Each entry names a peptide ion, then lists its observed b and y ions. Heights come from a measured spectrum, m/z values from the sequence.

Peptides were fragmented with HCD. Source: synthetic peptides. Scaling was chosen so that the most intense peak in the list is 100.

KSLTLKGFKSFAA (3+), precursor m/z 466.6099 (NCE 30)
161.092	48	y2
216.134	9	b2
308.160	6	y3
329.218	9	b3
364.737	3	b7++
428.240	21	y8++
430.266	21	b4
484.782	6	y9++
502.319	12	b9++
523.287	18	y5
535.306	21	y10++
543.350	36	b5
545.835	9	b10++
591.848	18	y11++
619.369	15	b11++
635.364	100	y12++
654.887	21	b12++
670.356	12	y6
671.445	9	b6
727.377	82	y7
855.472	24	y8
875.535	9	b8
1069.604	6	y10

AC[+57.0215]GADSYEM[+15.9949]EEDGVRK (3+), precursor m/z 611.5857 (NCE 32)
147.113	10	y1
232.075	42	b2
289.096	17	b3
303.214	9	y2
352.190	3	y6++
459.304	45	y4
490.229	5	y8++
554.751	6	y9++
574.331	30	y5
636.282	13	y10++
679.798	36	y11++
703.373	31	y6
737.312	29	y12++
772.830	19	y13++
801.341	100	y14++
832.416	27	y7
881.356	4	y15++
979.451	26	y8
1108.494	25	y9
1271.557	5	y10

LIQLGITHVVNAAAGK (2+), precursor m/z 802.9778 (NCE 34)
147.113	30	y1
204.134	66	y2
227.175	61	b2
275.171	64	y3
346.208	25	y4
355.234	100	b3
417.246	22	y5
433.746	9	y9++
468.318	10	b4
484.270	14	y10++
525.340	22	b5
531.289	36	y6
569.322	13	y12++
625.864	18	y13++
630.357	55	y7
638.424	3	b6
689.894	12	y14++
729.425	38	y8
739.471	3	b7
746.436	13	y15++
866.484	45	y9
876.530	12	b8
967.532	68	y10
975.599	18	b9
1080.616	16	y11
1137.637	67	y12
1188.710	7	b11
1250.722	36	y13
1259.747	8	b12
1330.784	8	b13
1378.780	10	y14
1401.821	7	b14